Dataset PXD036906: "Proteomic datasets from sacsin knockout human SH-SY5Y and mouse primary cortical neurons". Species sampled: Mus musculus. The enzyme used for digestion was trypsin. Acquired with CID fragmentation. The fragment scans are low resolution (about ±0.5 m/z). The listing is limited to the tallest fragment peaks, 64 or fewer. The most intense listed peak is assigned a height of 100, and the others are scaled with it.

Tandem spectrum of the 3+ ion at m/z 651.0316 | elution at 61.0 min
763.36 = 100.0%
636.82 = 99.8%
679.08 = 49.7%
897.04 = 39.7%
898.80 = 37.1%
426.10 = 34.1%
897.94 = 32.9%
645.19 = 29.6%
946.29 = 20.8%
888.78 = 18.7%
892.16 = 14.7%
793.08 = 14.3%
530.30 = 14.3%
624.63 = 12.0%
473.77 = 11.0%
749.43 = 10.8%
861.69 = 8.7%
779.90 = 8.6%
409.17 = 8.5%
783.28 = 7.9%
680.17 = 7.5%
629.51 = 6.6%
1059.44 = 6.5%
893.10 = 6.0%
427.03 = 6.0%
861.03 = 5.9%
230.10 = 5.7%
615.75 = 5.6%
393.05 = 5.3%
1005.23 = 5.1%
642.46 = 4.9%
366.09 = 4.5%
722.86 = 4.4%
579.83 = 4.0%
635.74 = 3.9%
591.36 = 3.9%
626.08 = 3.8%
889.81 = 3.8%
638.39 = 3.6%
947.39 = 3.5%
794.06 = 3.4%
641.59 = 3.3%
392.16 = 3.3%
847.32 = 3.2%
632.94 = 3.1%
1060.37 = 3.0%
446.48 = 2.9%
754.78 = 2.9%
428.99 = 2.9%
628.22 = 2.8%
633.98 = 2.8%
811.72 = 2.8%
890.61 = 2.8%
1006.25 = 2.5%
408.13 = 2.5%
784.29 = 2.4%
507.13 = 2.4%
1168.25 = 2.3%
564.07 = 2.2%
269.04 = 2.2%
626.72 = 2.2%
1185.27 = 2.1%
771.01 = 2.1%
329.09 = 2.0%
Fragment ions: 329.09 y3 +PGR, 426.10 y4 +P, 783.28 y5 +K(tmt), 946.29 y6 +Y, 473.77 y6^2, 1059.44 y7 +I, 530.30 y7^2, 579.83 y8^2 +V, 636.82 y9^2 +N, 722.86 y11^2 +GD, 779.90 y12^2 +N, 393.05 b1 +(tmt)-Y, 507.13 b2 +N, 564.07 b3 +G, 679.08 b4 +D, 793.08 b5 +N, 892.16 b6 +V, 446.48 b6^2, 1005.23 b7 +I, 1168.25 b8 +Y, 763.36 b9^2 +K(tmt), 811.72 b10^2 +P, 888.78 b12^2 +PG, 409.17 y4-NH3, 645.19 p-H2O^3, 427.03 y4 13C, 680.17 b4 13C, 784.29 y5 13C, 794.06 b5 13C, 893.10 b6 13C, 947.39 y6 13C, 1006.25 b7 13C, 1060.37 y7 13C
Best candidate: (tmt)-YNGDNVIYK(tmt)PPGR
Conf.: 99%
Mods: a TMT 6/10/11-plex tag on the N-terminus and a TMT 6/10/11-plex tag on K9
Theoretical neutral mass: 1950.0729 Da
Precursor error: +0.0 ppm
Intensity explained: 69%
Backbone bonds with an ion: 11 of 12
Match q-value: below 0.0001
From protein: Endoplasmic reticulum resident protein 44 (Erp44, Q9D1Q6)
Residues: 204-216